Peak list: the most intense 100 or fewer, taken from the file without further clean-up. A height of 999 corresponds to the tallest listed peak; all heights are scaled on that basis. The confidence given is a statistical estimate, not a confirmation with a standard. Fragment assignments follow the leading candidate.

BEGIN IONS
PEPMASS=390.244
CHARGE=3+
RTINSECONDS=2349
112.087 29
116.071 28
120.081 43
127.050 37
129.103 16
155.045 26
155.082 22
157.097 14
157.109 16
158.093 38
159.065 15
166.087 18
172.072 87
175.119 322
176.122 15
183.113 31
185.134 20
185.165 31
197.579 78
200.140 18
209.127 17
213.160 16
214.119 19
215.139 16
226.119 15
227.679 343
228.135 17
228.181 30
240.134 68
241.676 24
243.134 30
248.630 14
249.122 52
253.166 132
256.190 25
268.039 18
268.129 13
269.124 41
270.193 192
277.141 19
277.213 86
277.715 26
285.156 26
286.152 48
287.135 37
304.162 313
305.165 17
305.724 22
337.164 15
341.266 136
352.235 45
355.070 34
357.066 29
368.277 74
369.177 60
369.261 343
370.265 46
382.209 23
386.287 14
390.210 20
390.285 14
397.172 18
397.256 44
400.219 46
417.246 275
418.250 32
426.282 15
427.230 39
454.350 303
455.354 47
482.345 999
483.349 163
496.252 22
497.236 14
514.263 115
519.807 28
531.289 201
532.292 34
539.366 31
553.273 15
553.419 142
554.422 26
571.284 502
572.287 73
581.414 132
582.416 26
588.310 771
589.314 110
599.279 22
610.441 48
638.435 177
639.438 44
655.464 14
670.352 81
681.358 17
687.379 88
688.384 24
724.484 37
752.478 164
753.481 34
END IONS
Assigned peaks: 112.09 (immonium R-17), 129.10 (VG-28 internal), 157.10 (VG internal), 157.11 (y1-18), 158.09 (y1-17), 172.07 (GN internal), 175.12 (y1), 176.12 (y1+i), 185.13 (b3^2), 185.17 (VL-28 internal), 200.14 (NL-28 internal), 209.13 (y3^2), 213.16 (VL internal), 215.14 (LE-28 internal), 228.14 (NL internal), 241.68 (b4^2), 243.13 (LE internal), 253.17 (b2-17), 270.19 (b2), 285.16 (GNL internal), 286.15 (y2-18), 287.14 (y2-17), 304.16 (y2), 305.17 (y2+i), 341.27 (a3), 352.24 (b3-17), 369.26 (b3), 370.27 (b3+i), 400.22 (y3-17), 417.25 (y3), 418.25 (y3+i), 454.35 (a4), 455.35 (a4+i), 482.35 (b4), 483.35 (b4+i), 514.26 (y4-17), 519.81 (y9-17^2), 531.29 (y4), 532.29 (y4+i), 553.42 (a5), 554.42 (a5+i), 571.28 (y5-17), 572.29 (y5-17+i), 581.41 (b5), 582.42 (b5+i), 588.31 (y5), 589.31 (y5+i), 610.44 (a6), 638.44 (b6), 639.44 (b6+i), 670.35 (y6-17), 687.38 (y6), 688.38 (y6+i), 724.48 (a7), 752.48 (b7), 753.48 (b7+i)
Peptide call: IRVLVGNLER
Match confidence: 99%
Alternatives: none in contention
Modified residues: none; Explained intensity: 81%; Backbone bonds with an ion: 8 of 9; Protein: Poly(A) polymerase gamma (PAPOLG, Q9BWT3); Protein positions: 397-406; Precursor neutral mass: 1167.710 Da; Order taken from the database: I1-R2

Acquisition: Species: Homo sapiens. The sample: strain: HEK293; material: cells; fraction: 05. Protein cleavage by trypsin. The technique used to fragment the peptides was HCD.